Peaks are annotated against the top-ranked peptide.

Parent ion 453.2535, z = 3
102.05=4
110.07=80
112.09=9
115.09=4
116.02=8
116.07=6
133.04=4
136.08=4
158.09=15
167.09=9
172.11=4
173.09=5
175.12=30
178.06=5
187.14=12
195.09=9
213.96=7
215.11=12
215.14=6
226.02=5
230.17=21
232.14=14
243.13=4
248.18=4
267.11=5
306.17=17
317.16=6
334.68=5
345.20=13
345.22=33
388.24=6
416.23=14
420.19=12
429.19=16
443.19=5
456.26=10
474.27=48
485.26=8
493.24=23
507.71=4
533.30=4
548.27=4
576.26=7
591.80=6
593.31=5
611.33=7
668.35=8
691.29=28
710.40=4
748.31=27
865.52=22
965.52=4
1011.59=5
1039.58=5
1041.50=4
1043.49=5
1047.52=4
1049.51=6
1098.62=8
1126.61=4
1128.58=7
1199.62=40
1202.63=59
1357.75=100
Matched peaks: 1357.75 p; 175.12 y_1; 493.24 y_5; 865.52 b_3; 230.17 whole tag; 158.09 y_1-NH3; 232.14 y_2; 215.11 y_2-NH3; 112.09 imm R-NH3; 1098.62 a_6; 1039.58 b_5; 1011.59 a_5; 965.52 y_7; 136.08 imm Y; 1126.61 b_6
Top candidate: [+229.1629]-YK[+229.1629]DSSSGR - 98%
Modifications: a TMT 6/10/11-plex tag on the N-terminus and a TMT 6/10/11-plex tag on K2 | Theoretical neutral mass: 1356.7403 Da | Error: -1.2 ppm | Share of listed intensity explained: 31% | Bond coverage: 5 of 7 | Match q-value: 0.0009 | From protein: SWI/SNF-related matrix-associated actin-dependent regulator of chromatin subfamily A member 4 (SMARCA4, P51532) | Organism: Homo sapiens

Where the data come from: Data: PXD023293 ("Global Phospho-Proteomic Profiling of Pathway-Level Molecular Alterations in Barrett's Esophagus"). In terms of species, the sample is from Homo sapiens. Sample details: material: esophageal biopsy; multiplexed: Barrett's esophagus, paired adjacent normal and non-Barrett's control biopsies. The protein sample was treated with trypsin for digestion. Acquired on Q Exactive HF-X. Fragments with a clear isotope pattern were recalculated as singly charged ions.